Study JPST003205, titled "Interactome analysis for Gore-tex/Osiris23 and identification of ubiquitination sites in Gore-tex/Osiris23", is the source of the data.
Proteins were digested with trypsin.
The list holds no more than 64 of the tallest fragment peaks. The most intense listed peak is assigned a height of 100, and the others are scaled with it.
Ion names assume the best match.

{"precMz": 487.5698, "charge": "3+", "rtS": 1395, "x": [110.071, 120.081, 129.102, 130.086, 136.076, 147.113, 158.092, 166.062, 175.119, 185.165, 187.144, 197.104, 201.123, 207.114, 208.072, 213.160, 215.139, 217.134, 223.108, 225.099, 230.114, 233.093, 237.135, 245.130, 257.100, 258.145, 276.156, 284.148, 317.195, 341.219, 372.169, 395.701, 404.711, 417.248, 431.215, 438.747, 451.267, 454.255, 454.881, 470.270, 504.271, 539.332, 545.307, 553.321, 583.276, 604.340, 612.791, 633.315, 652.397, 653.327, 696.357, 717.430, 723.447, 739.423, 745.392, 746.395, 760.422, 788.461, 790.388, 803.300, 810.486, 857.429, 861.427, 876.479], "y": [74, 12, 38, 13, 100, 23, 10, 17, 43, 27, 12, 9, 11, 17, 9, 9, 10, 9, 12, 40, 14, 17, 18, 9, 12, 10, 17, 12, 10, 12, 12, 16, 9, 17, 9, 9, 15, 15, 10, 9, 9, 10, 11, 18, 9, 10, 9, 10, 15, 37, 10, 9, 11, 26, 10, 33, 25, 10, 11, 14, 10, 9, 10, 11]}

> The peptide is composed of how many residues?
Number of residues: 12.

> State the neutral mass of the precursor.
Subtract 1.00728 from the m/z and multiply the result by 3: 1459.688 Da.

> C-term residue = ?
Arginine (R)

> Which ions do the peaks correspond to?
y1: 175.119
y3: 451.267
y5: 653.327
y6: 790.388
y6++: 395.701
y7: 861.427
y7++: 431.215
y10++: 612.791
b2: 237.135
y1-NH3: 158.092
HSF internal: 372.169
imm(H): 110.071
imm(F): 120.081
imm(Y): 136.076

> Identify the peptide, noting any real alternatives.
VHSFEAHSDYLR (firm, 99%)

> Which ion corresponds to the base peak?
m/z 136.076 is assigned as imm(Y), that is, the immonium ion of tyrosine.

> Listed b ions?
b2.